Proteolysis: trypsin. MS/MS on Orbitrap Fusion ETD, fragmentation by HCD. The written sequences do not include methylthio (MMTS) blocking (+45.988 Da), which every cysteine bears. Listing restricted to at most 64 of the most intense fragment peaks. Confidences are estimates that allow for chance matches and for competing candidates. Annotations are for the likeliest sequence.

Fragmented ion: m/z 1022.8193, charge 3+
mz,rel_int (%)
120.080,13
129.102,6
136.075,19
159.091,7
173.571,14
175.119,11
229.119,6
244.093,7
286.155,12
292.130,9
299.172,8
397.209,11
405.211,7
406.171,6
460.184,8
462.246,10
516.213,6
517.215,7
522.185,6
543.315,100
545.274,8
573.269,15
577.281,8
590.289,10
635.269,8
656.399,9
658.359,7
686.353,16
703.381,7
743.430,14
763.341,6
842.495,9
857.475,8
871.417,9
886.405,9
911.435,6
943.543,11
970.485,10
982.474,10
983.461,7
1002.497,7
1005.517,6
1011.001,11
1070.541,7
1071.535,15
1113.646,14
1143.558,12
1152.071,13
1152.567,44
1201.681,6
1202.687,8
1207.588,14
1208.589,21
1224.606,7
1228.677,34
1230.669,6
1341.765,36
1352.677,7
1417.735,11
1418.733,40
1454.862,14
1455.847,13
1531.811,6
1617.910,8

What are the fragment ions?
120.080 = immonium F; 136.075 = immonium Y; 159.091 = immonium W; 175.119 = y_1+; 229.119 = b_2+; 406.171 = int NYQ; 460.184 = int WGSE; 462.246 = y_3+; 522.185 = int DENY; 577.281 = y_4+; 635.269 = b_5+; 763.341 = b_6+; 871.417 = y_6+; 970.485 = y_7+; 982.474 = y_16++; 1002.497 = y_17-NH3++; 1011.001 = y_17++; 1071.535 = y_8+; 1143.558 = y_19-H2O++; 1152.567 = y_19++; 1207.588 = y_20-H2O++; 1208.589 = y_9+; 1418.733 = y_11+; 1531.811 = y_12+

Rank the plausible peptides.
{"LDENYQPWGSESELPLHTVFFN[+0.9840]TWR": "90%"}